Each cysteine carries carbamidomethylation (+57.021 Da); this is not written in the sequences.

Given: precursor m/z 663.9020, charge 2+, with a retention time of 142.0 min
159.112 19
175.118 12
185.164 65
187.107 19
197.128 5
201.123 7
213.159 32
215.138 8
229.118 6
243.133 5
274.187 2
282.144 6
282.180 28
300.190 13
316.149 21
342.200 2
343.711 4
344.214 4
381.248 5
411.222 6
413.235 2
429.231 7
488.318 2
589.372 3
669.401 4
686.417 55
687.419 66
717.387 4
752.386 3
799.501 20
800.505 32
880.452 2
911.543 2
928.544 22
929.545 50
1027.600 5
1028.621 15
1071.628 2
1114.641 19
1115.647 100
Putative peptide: VISVELPTTIVR (99%)
Calculated mass: 1325.7919 Da
Bond coverage: 8 of 11
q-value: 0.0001
Neutral mass: 1325.789 Da
Marked peaks: 159.11 int SV-CO; 175.12 y1; 185.16 a2; 187.11 int SV; 197.13 int TI-H2O; 201.12 int IS; 213.16 b2; 215.14 int TI; 229.12 int VE; 243.13 int EL; 274.19 y2; 282.18 b3-H2O; 300.19 b3; 316.15 int SVE; 342.20 int VEL; 343.71 y6 2+; 381.25 b4-H2O; 413.24 int LPTT; 429.23 int ISVE; 488.32 y4; 686.42 y6; 799.50 y7; 928.54 y8; 1114.64 y10

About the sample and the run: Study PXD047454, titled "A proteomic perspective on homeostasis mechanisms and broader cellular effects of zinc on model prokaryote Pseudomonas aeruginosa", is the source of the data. This sample is of Pseudomonas aeruginosa PAO1 origin. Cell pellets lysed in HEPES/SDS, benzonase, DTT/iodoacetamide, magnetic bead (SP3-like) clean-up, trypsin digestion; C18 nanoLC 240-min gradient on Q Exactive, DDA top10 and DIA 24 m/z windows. Conditions of this sample: material: cells; medium: M9 minimal medium; time: 16 h (mid-log phase). Enzyme: trypsin. The mass spectrometer was Q Exactive.